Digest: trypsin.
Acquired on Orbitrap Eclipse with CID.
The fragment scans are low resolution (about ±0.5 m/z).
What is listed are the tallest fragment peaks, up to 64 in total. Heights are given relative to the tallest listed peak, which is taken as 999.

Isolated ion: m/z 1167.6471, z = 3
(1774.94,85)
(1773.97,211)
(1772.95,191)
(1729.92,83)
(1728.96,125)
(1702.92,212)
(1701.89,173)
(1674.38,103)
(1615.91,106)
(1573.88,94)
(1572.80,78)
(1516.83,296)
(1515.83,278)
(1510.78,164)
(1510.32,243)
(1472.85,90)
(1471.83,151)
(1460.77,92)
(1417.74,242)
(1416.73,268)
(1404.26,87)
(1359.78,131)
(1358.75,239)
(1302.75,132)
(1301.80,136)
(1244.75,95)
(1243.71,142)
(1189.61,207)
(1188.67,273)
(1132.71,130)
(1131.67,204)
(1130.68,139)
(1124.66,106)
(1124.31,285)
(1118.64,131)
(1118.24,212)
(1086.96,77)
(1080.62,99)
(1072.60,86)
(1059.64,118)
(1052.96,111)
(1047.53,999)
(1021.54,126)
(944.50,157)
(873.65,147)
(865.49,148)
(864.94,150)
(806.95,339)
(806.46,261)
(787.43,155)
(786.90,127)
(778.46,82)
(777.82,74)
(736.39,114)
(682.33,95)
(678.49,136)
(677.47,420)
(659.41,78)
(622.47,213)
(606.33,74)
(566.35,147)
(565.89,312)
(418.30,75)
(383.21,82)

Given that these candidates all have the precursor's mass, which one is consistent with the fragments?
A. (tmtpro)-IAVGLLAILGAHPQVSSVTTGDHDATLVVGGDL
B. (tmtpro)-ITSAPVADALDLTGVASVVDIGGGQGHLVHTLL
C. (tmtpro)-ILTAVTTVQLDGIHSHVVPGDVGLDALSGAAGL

Choice B ((tmtpro)-ITSAPVADALDLTGVASVVDIGGGQGHLVHTLL). b and y ions matched: 3 for A, 23 for B and 6 for C.

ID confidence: high, 99%
Identified fragments:
mz,ion
677.47,b(4) or y(21)(3+)
565.89,b(9)(2+)
1516.83,y(15) 13C
1515.83,y(15)
1188.67,y(12)
1416.73,y(14)
1510.32,b(29)(2+)
1417.74,y(14) 13C
1358.75,b(11)
622.47,b(10)(2+)
1702.92,y(17) 13C
1773.97,y(18) 13C
1189.61,y(12) 13C
1131.67,y(11)
1772.95,y(18)
1701.89,y(17)
944.50,b(7) or b(17)(2+)
1471.83,b(12)
873.65,b(6)
1243.71,b(10)
1130.68,b(9)
1301.80,y(13)
1302.75,y(13) 13C
1359.78,b(11) 13C
1132.71,y(11) 13C
1728.96,b(15)
1059.64,b(8)
1244.75,b(10) 13C
1573.88,b(13) 13C
1460.77,b(28)(2+)
1472.85,b(12) 13C
1072.60,y(22)(2+)
1729.92,b(15) 13C
1572.80,b(13)
659.41,b(4)-18
418.30,b(1)
606.33,b(3)